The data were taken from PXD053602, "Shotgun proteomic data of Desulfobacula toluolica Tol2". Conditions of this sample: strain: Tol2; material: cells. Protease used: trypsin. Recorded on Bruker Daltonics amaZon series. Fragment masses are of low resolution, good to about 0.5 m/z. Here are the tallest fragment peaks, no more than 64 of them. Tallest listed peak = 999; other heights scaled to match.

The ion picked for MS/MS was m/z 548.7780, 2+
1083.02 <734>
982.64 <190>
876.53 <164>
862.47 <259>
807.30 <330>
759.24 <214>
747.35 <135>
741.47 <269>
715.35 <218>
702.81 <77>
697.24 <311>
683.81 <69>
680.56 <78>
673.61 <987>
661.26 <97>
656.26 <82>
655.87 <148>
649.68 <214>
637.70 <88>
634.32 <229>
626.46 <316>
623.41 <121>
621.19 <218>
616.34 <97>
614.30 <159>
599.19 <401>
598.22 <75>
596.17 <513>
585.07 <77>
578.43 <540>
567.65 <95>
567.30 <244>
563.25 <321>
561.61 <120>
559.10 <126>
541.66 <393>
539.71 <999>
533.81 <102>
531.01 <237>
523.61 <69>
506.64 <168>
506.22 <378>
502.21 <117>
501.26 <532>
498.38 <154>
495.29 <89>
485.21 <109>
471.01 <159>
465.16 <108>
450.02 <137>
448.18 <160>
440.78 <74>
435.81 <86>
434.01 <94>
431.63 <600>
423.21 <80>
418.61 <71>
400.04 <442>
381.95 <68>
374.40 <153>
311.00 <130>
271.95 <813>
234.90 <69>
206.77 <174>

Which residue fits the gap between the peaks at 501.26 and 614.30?
The observed gap, 113.04, agrees with the residue mass of leucine or isoleucine (L/I), 113.08.

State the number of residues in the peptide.
Peptide length = 9 residues.

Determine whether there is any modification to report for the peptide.
Nope.

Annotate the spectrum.
ion	m/z
y2 +PR	271.95
y3 +Q	400.04
y4 +T	501.26
y5 +L	614.30
y6 +T	715.35
y7 +F	862.47
y7²⁺	431.63
b2 +SF	234.90
b3 +F	381.95
b5 +TL	596.17
b6 +T	697.24
b4-H2O	465.16
b7-H2O	807.30
parent-H2O²⁺	539.71
y4 M+1	502.21

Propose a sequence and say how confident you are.
SFFTLTQPR
Probability: 0.99
Also possible: -

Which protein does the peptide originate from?
RnfC: precicted electron transport complex protein RnfC (rnfC, K0NK53), residues 5 to 13.